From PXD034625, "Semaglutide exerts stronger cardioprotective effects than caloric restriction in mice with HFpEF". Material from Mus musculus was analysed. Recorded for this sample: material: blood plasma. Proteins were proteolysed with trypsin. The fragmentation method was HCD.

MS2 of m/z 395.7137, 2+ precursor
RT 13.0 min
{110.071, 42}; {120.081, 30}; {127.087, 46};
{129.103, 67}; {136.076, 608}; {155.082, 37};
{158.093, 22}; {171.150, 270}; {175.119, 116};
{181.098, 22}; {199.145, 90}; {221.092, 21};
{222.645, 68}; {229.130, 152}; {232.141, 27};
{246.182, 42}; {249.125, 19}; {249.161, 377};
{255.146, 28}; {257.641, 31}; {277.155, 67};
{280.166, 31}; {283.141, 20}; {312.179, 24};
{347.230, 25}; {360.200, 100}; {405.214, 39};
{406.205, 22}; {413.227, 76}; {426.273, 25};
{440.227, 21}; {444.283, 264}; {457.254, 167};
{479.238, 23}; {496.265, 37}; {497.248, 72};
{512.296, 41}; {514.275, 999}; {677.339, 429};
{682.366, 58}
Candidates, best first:
1. IYGPGAGR 99%
Mods: none | Molecular formula: C35H55N11O10 | Mass error: -0.6 ppm | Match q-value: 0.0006 | Source protein: CD5 antigen-like (Cd5l, Q9QWK4) | Residues: 302-309
Fragment ions:
{110.071, 42} (none); {120.081, 30} (none); {127.087, 46} (int(GP-CO));
{129.103, 67} (none); {136.076, 608} (imm Y); {155.082, 37} (int(GP));
{158.093, 22} (y1-NH3); {171.150, 270} (none); {175.119, 116} (y1);
{181.098, 22} (none); {199.145, 90} (none); {221.092, 21} (int(YG));
{222.645, 68} (none); {229.130, 152} (y5++); {232.141, 27} (y2);
{246.182, 42} (none); {249.125, 19} (y6-NH3++); {249.161, 377} (a2);
{255.146, 28} (none); {257.641, 31} (y6++); {277.155, 67} (b2);
{280.166, 31} (none); {283.141, 20} (int(GPGA)); {312.179, 24} (none);
{347.230, 25} (none); {360.200, 100} (y4); {405.214, 39} (none);
{406.205, 22} (none); {413.227, 76} (none); {426.273, 25} (none);
{440.227, 21} (y5-NH3); {444.283, 264} (none); {457.254, 167} (y5);
{479.238, 23} (none); {496.265, 37} (none); {497.248, 72} (y6-NH3);
{512.296, 41} (none); {514.275, 999} (y6); {677.339, 429} (y7);
{682.366, 58} (none)